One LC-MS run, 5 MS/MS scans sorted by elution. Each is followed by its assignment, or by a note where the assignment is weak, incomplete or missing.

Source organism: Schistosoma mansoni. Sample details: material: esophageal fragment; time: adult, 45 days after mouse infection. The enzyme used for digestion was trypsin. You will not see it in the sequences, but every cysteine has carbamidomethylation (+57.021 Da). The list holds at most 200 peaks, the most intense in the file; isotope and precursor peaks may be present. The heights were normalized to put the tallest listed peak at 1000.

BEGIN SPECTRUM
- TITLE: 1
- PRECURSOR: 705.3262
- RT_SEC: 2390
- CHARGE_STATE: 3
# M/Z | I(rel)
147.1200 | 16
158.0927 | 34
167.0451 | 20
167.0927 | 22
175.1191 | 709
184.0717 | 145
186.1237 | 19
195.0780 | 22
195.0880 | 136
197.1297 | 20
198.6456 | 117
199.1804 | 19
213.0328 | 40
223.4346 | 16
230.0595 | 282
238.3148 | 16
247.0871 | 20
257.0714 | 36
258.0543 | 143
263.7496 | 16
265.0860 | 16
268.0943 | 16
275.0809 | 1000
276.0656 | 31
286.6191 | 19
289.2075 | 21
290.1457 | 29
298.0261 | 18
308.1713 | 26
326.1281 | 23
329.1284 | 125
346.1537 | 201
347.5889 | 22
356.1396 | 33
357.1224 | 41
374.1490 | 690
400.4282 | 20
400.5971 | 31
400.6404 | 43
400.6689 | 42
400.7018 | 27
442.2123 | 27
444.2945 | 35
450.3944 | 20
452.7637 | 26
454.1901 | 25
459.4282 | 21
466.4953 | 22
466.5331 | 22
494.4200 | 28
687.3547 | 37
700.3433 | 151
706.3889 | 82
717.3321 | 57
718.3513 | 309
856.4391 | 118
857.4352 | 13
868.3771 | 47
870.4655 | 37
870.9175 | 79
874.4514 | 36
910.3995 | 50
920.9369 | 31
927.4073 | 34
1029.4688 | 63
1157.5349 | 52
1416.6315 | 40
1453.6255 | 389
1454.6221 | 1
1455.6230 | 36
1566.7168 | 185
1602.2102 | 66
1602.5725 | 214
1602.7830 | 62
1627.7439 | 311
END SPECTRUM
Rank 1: CNVLGHMQQGDRPSPFDR (90%)
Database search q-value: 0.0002
Order not fixed by the main ion series: C1-N2, G5-H6, M7-D11, P13-F16
Fragment ions: 175.1191 is y1+, 290.1457 is y2+, 718.3513 is y6+, 874.4514 is y7+, 717.3321 is y12++, 1627.7439 is y14+, 870.9175 is y15++, 275.0809 is b2+, 374.1490 is b3+, 158.0927 is y1-NH3+, 700.3433 is y6-H2O+, 856.4391 is y7-H2O+, 1029.4688 is y9-NH3+, 1157.5349 is y10-NH3+, 1416.6315 is y12-NH3+, 257.0714 is b2-H2O+, 258.0543 is b2-NH3+, 356.1396 is b3-H2O+, 357.1224 is b3-NH3+, 247.0871 is a2+, 346.1537 is a3+, 167.0927 is GH-CO internal, 195.0880 is GH internal, 308.1713 is LGH internal, 326.1281 is GHM internal, 454.1901 is GHMQ internal, 857.4352 is y7-H2O+ 13C

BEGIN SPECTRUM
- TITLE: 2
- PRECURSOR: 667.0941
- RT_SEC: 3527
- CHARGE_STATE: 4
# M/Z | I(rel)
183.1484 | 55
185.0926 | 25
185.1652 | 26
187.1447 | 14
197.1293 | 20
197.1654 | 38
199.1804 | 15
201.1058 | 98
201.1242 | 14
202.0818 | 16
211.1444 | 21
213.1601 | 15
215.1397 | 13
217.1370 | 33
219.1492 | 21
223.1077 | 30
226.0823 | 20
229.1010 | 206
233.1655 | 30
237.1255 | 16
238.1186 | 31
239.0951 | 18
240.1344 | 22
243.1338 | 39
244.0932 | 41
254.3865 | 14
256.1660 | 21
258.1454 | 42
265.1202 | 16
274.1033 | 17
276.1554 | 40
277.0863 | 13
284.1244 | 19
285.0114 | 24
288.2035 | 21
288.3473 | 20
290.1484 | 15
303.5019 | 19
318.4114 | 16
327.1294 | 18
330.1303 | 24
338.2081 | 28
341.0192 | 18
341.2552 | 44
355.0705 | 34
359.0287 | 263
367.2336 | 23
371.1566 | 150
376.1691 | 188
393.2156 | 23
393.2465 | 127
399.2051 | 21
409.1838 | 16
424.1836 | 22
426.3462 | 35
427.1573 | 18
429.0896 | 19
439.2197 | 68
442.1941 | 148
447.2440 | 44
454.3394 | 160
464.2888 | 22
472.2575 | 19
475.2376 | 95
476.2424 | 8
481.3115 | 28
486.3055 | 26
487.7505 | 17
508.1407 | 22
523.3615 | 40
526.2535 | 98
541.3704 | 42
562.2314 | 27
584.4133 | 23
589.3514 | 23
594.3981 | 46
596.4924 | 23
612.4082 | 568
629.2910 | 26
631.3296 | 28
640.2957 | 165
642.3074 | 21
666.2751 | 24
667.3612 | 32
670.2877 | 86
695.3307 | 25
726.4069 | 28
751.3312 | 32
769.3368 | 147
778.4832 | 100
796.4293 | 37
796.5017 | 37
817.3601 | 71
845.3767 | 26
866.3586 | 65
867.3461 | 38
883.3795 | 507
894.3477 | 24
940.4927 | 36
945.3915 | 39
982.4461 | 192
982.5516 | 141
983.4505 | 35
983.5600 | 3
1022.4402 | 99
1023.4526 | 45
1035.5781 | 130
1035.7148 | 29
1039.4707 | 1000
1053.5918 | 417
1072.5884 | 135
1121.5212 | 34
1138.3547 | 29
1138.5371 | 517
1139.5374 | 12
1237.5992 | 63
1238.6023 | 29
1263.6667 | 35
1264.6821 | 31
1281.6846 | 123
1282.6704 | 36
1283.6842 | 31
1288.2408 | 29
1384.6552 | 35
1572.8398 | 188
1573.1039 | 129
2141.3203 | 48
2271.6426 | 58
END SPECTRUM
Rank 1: KVIISAPSADAPMFVVGVNENSYEK (99%)
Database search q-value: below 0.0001
Order not fixed by the main ion series: K1-I3, P7-S8, A9-D10, P12-M13, E24-K25
Fragment ions: 276.1554 is y2+, 439.2197 is y3+, 526.2535 is y4+, 640.2957 is y5+, 769.3368 is y6+, 883.3795 is y7+, 442.1941 is y7++, 982.4461 is y8+, 1039.4707 is y9+, 1138.5371 is y10+, 1237.5992 is y11+, 341.2552 is b3+, 454.3394 is b4+, 541.3704 is b5+, 612.4082 is b6+, 796.5017 is b8+, 982.5516 is b10+, 1053.5918 is b11+, 1281.6846 is b13+, 258.1454 is y2-H2O+, 751.3312 is y6-H2O+, 376.1691 is y6-H2O++, 866.3586 is y7-NH3+, 1022.4402 is y9-NH3+, 1121.5212 is y10-NH3+, 211.1444 is b2-NH3+, 523.3615 is b5-H2O+, 594.3981 is b6-H2O+, 778.4832 is b8-H2O+, 1035.5781 is b11-H2O+, 1263.6667 is b13-H2O+, 940.4927 is b19-NH3++, 426.3462 is a4+, 584.4133 is a6+, 185.0926 is PS internal, 185.1652 is VI-CO internal, 201.1058 is PM-CO internal, 201.1242 is IS internal, 202.0818 is NS internal, 213.1601 is VI internal, 226.0823 is NE-H2O internal, 229.1010 is PM internal, 244.0932 is NE internal, 256.1660 is VVG internal, 274.1033 is SAD internal, 284.1244 is DAP internal, 371.1566 is PSAD internal, 475.2376 is PMFV internal, 631.3296 is PMFVVG internal, 476.2424 is PMFV internal 13C, 983.4505 is y8+ 13C, 983.5600 is b10+ 13C, 1023.4526 is y9-NH3+ 13C, 1139.5374 is y10+ 13C, 1238.6023 is y11+ 13C

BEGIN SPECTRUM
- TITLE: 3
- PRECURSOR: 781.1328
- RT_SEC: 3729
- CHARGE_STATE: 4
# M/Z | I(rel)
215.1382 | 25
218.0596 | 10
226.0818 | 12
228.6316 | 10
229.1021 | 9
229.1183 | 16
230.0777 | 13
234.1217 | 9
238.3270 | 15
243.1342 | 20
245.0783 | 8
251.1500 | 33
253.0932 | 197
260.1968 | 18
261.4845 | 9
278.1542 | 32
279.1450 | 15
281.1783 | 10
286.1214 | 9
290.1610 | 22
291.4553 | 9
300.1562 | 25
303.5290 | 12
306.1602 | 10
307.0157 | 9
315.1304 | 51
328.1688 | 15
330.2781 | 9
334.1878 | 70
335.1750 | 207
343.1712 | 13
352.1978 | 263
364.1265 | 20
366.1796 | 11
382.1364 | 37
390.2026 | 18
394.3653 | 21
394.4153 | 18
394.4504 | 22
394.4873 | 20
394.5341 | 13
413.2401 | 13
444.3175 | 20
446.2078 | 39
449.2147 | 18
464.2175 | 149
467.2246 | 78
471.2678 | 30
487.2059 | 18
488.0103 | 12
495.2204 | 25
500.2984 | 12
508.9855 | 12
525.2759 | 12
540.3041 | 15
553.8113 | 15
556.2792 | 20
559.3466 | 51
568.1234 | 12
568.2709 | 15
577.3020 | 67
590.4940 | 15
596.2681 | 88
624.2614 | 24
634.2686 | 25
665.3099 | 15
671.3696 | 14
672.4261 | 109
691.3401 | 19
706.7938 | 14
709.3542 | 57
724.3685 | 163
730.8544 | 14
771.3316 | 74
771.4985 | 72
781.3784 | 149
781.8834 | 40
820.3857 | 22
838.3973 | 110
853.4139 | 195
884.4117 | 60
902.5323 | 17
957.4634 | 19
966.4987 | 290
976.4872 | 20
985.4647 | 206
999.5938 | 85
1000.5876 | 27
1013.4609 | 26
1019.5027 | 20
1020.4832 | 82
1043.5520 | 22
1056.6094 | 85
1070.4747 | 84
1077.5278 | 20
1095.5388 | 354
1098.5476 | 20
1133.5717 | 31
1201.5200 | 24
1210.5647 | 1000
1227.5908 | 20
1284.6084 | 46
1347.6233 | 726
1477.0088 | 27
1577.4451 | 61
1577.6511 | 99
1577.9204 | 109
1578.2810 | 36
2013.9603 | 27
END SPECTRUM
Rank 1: RGEKPTM[Oxidation]QNYQVDLNDCGPMVLDALIK (90%)
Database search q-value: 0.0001
Organism: Schistosoma mansoni
Order not fixed by the main ion series: R1-E3, P5-C17, A24-L25, I26-K27
Fragment ions: 260.1968 is y2+, 444.3175 is y4+, 559.3466 is y5+, 672.4261 is y6+, 771.4985 is y7+, 902.5323 is y8+, 999.5938 is y9+, 500.2984 is y9++, 1056.6094 is y10+, 343.1712 is b3+, 471.2678 is b4+, 464.2175 is b8-NH3++

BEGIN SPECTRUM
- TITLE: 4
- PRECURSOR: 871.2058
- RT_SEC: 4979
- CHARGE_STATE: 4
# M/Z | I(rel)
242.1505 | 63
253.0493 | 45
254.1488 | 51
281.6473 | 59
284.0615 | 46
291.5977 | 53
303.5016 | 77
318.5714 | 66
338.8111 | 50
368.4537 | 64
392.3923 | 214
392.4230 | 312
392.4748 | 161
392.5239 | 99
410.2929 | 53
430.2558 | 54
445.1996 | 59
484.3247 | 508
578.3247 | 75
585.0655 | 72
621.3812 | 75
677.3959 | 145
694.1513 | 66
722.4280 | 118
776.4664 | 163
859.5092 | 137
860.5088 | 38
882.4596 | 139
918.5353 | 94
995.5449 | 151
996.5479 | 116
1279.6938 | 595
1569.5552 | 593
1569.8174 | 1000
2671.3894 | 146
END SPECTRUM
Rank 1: AGIPPGVLNVVTAAVDDNGAEEIGNILCTHPIVR (60%)
Fragment ions: 484.3247 is y4+, 621.3812 is y5+, 722.4280 is y6+, 882.4596 is y7+, 995.5449 is y8+, 1279.6938 is y11+, 242.1505 is b3+, 918.5353 is b10+, 254.1488 is PGV internal, 578.3247 is PPGVLN internal, 996.5479 is y8+ 13C

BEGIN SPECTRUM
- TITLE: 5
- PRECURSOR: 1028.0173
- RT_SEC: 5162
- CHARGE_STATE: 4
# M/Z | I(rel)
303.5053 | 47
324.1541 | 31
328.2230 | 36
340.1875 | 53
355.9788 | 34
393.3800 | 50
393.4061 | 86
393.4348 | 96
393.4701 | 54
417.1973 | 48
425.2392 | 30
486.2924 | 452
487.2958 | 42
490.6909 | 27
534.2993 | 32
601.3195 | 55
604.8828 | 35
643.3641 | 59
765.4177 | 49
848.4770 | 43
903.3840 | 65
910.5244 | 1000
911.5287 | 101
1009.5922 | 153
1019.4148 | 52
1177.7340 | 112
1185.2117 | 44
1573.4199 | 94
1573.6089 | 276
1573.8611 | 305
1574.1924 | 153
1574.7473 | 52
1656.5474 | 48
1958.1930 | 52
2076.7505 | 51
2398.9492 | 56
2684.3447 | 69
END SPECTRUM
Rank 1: LITTVDPTGEFQQDPPELSQLEAECVAMVPLVDPELK (60%)
Fragment ions: 486.2924 is y4+, 601.3195 is y5+, 910.5244 is y8+, 1009.5922 is y9+, 328.2230 is b3+, 643.3641 is b6+, 324.1541 is PPE internal, 340.1875 is PEL internal, 417.1973 is TTVD internal, 425.2392 is PLVD internal, 487.2958 is y4+ 13C, 911.5287 is y8+ 13C